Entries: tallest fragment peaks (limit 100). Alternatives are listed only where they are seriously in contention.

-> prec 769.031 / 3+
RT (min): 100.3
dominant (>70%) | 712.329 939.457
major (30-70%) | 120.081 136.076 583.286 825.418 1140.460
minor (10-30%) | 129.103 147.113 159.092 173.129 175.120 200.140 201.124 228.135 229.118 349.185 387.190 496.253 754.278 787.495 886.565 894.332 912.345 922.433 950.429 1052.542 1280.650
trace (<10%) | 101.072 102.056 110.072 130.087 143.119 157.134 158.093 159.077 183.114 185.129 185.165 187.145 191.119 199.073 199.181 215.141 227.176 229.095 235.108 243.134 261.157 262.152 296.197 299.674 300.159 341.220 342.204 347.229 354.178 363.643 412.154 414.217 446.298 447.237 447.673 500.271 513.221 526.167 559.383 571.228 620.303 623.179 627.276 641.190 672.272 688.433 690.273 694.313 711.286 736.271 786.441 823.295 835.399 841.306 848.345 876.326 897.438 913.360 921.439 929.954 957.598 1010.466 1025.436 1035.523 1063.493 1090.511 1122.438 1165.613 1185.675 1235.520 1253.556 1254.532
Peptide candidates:
1) SSM[Oxidation]GM[Oxidation]DISAIDLINIESFSSR	very high, 99%
Elemental formula: C95H157N25O37S2
Calculated mass: 2304.0614 Da
Species: Homo sapiens
Peak assignments: immonium E 102.056; immonium F 120.081; int(AI-28) 157.134; y1-17 158.093; int(SA) 159.077; int(IS-28) 173.129; y1 175.120; int(IS-18) 183.114; int(AI) 185.129; int(LI-28) 199.181; int(IN-28) 200.140; int(IS) 201.124; int(IE-28) 215.141; int(LI) 227.176; int(IN) 228.135; int(DI) 229.118; int(SF) 235.108; int(IE) 243.134; y2 262.152; int(AID) 300.159; int(LIN) 341.220; int(IDL) 342.204; y3 349.185; int(DISA) 387.190; y4 496.253; b5 526.167; y5 583.286; b6-18 623.179; b6 641.190; y6-18 694.313; y6 712.329; b7-18 736.271; b7 754.278; b8-18 823.295; y7 825.418; b8 841.306; b9-64 848.345; b9-18 894.332; b9 912.345; y8-18 921.439; y8-17 922.433; y8 939.457; b10 1025.436; y9-17 1035.523; y9 1052.542; b11-18 1122.438; b11 1140.460; y10 1165.613; b12-18 1235.520; b12 1253.556; y11 1280.650
Likely interfering peptide: FADDM[Oxidation]YSLYGGNAVVELVTVK [z=3] - y1 147.113; y3 347.229; y4 446.298; y5 559.383; y7 787.495; y8 886.565; y9 957.598

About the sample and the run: Taxonomy: Homo sapiens. Conditions of this sample: strain: U-2 OS; material: cells. Protease: trypsin. How were the spectra acquired? On Q Exactive HF, using HCD.